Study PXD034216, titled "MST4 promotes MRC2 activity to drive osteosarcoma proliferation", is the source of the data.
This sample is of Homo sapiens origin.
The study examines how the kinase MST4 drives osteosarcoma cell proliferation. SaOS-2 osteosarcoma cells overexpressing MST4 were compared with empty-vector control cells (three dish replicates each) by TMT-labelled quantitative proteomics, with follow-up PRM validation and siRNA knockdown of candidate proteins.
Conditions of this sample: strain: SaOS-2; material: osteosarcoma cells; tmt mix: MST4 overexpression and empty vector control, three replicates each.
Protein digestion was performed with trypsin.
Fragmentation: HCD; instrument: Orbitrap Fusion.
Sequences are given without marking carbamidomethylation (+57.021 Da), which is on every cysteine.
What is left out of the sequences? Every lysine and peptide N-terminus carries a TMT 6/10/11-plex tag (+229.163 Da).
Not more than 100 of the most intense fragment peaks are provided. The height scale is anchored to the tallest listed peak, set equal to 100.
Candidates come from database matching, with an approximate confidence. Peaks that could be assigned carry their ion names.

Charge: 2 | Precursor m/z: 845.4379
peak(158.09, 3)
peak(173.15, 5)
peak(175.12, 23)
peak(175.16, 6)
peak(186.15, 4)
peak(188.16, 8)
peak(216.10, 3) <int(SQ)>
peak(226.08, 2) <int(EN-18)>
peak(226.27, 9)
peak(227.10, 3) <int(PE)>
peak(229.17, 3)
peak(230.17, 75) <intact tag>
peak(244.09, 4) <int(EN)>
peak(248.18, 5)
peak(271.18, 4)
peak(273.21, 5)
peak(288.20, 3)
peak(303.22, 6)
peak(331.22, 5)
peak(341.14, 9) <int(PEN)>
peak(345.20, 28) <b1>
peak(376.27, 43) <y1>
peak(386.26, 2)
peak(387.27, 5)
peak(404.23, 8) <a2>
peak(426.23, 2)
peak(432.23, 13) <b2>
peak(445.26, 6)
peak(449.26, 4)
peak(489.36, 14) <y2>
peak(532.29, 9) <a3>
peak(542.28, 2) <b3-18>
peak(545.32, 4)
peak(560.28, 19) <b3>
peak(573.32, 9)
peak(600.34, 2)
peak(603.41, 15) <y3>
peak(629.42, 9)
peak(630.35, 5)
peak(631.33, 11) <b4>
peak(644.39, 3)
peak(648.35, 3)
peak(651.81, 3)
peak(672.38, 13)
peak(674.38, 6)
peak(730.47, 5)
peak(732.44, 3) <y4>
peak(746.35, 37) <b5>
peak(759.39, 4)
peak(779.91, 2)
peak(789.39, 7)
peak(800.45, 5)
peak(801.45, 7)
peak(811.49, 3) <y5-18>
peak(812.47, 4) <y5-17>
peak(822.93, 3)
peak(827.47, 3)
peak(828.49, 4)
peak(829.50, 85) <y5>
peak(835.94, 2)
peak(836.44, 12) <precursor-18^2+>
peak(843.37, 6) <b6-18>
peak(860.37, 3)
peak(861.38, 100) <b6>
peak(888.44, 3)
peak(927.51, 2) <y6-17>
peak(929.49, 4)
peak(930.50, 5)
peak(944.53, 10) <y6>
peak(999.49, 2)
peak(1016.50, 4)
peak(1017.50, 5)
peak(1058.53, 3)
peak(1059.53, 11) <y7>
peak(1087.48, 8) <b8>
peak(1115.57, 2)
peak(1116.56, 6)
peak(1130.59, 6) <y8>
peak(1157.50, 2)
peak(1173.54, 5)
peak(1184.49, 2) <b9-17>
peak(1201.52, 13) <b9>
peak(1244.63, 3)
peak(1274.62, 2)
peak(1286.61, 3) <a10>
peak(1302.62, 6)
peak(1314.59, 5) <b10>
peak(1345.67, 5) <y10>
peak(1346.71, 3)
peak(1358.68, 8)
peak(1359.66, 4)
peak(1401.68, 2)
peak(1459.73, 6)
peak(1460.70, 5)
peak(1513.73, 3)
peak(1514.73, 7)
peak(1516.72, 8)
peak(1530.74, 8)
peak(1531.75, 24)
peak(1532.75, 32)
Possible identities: {"DSQADDPENIK": "99%"}
Formula: C65[13C]8H118N16[15N]2O27 | Monoisotopic mass: 1688.8623 Da | Mass error: -0.6 ppm | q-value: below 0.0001 | Protein: Eukaryotic translation initiation factor 4 gamma 3 (EIF4G3, O43432) | Protein positions: 740-750 | Measured neutral mass: 1688.861 Da | Order not shown by the fragments: none